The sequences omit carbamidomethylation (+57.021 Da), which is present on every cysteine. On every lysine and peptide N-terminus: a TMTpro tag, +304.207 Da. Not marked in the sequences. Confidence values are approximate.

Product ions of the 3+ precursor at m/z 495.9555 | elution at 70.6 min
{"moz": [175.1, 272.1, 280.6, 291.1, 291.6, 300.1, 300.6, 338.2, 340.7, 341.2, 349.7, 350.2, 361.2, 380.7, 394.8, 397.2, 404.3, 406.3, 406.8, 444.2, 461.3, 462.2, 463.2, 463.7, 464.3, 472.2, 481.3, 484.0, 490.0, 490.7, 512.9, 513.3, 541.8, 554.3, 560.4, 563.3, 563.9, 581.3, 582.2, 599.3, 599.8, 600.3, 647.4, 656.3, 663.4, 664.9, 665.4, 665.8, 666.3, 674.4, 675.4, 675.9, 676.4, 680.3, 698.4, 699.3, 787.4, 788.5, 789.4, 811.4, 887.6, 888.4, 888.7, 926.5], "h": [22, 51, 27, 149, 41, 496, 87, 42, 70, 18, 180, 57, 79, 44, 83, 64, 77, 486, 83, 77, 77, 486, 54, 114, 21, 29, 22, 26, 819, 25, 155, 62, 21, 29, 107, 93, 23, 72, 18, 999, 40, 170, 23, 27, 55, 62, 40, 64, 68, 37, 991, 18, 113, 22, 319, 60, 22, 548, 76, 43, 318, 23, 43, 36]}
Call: VGVDIVHTWR - confident
Chemical formula: C62[13C]7H109N17[15N]2O17
Precursor error: +1.5 ppm
Cleavages seen: 9 of 9
Stretches of unproven order: none
Ions assigned: 175.1: y1 | 300.1: y4^2+ | 349.7: y5^2+ | 361.2: y2 | 394.8: b5^2+ | 404.3: b1 | 406.3: y6^2+ | 461.3: b2 | 462.2: y3 | 463.2: y3 iso1 | 463.7: y7^2+ | 490.0: p-H2O^3+ | 512.9: b7^2+ | 541.8: y9^2+ | 560.4: b3 | 563.3: b8^2+ | 581.3: y4-H2O | 582.2: y4-H2O iso1 | 599.3: y4 | 675.4: b4 | 698.4: y5 | 699.3: y5 iso1 | 788.5: b5 | 789.4: b5 iso1 | 811.4: y6 | 887.6: b6 | 926.5: y7

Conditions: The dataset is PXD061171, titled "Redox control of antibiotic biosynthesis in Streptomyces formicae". The biological material was derived from Streptomyces formicae. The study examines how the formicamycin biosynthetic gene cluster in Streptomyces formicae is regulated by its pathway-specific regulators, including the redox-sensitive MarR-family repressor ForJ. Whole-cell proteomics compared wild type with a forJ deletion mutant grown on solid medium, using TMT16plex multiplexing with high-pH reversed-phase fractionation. Protein cleavage by trypsin. MS2 spectra: CID, acquired on Orbitrap Eclipse. Low-resolution MS/MS; allow 0.5 m/z on fragment masses.